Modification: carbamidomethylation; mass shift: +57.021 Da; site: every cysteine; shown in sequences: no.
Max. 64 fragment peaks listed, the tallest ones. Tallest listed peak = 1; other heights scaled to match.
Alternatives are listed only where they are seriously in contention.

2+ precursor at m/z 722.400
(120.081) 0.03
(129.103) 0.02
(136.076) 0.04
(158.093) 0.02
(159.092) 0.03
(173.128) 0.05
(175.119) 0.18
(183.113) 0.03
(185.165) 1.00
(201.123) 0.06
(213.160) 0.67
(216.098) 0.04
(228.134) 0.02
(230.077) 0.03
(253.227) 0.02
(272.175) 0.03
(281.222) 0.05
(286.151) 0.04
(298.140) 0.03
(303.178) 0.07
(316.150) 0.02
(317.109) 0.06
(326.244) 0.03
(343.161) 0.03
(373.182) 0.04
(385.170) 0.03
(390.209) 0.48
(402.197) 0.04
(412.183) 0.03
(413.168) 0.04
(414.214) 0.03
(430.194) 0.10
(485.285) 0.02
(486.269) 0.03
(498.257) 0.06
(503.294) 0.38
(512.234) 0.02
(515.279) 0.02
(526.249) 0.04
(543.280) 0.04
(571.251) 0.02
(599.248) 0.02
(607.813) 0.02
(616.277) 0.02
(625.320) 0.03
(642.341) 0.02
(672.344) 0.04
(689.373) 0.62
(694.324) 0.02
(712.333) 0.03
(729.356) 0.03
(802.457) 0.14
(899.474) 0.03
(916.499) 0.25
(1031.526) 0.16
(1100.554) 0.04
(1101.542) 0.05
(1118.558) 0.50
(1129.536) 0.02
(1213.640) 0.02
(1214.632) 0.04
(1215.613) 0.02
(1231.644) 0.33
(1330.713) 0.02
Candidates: {"IVISDNLWISQR": "99%"}
Chemical formula: C65H106N18O19; Theoretical neutral mass: 1442.7882 Da; Explained intensity: 89%; Bonds covered: 11 of 11; Source protein: Beta-Ala-His dipeptidase (CNDP1, Q96KN2); Protein positions: 224-235; Neutral mass: 1442.785 Da; Residues the ladder does not order: none
Peak assignments: {"158.093": "y1-NH3", "159.092": "W immonium", "173.128": "internal IS-CO", "175.119": "y1", "183.113": "internal IS-H2O", "185.165": "a2", "201.123": "internal IS", "213.160": "b2", "216.098": "internal SQ", "228.134": "internal NL", "230.077": "internal DN", "286.151": "y2-NH3", "298.140": "internal ISD-H2O", "303.178": "y2", "316.150": "internal ISD", "317.109": "internal SDN", "326.244": "b3", "343.161": "internal DNL", "373.182": "y3-NH3", "390.209": "y3", "414.214": "internal NLW", "430.194": "internal ISDN", "485.285": "y4-H2O", "486.269": "y4-NH3", "503.294": "y4", "607.813": "y10-NH3++", "625.320": "b6-NH3", "642.341": "b6", "672.344": "y5-NH3", "689.373": "y5", "802.457": "y6", "899.474": "y7-NH3", "916.499": "y7", "1031.526": "y8", "1100.554": "y9-H2O", "1101.542": "y9-NH3", "1118.558": "y9", "1213.640": "y10-H2O", "1231.644": "y10", "1330.713": "y11"}

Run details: The origin of the sample is Homo sapiens. For these spectra the fragmentation method was HCD.